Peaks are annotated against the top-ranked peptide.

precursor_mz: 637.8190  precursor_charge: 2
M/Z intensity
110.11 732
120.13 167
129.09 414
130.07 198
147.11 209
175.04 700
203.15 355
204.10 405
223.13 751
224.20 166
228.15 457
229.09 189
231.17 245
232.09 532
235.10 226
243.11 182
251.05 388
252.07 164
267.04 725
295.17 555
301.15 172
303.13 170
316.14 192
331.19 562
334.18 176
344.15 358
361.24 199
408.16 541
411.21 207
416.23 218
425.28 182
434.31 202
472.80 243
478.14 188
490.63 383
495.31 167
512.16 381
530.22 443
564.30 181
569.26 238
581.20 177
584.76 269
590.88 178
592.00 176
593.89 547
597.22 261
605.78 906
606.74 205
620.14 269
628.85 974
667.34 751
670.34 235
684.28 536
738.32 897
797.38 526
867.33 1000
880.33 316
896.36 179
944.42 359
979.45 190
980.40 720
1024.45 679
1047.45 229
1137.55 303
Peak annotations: 175.04: y1 +R, 416.23: y4 +GAI, 530.22: y5 +N, 667.34: y6 +H, 334.18: y6(2+), 738.32: y7 +A, 867.33: y8 +E, 434.31: y8(2+), 980.40: y9 +L, 490.63: y9(2+), 564.30: y10(2+) +F, 295.17: b2 +M(+15.99)F, 408.16: b3 +L, 425.28: y8-18(2+), 267.04: a2, 628.85: precursor-18(2+), 110.11: immonium H
Interpretation: M(+15.99)FLEAHNGAIR
Probability correct: 99%
Calculated monoisotopic mass: 1273.6237 Da
Precursor mass error: -0.2 ppm
Bonds covered: 8 of 10
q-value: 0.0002
Source protein: Uncharacterized protein (SPN3US_0016, G5DEA9)
Organism: Salmonella phage
Precursor neutral mass: 1273.623 Da

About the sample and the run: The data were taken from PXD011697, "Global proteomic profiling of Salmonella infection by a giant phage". The sample under study is from Salmonella phage SPN3US. Cleaved with trypsin. Note that the instrument was Orbitrap Fusion Lumos. Fragment masses are of low resolution, good to about 0.5 m/z.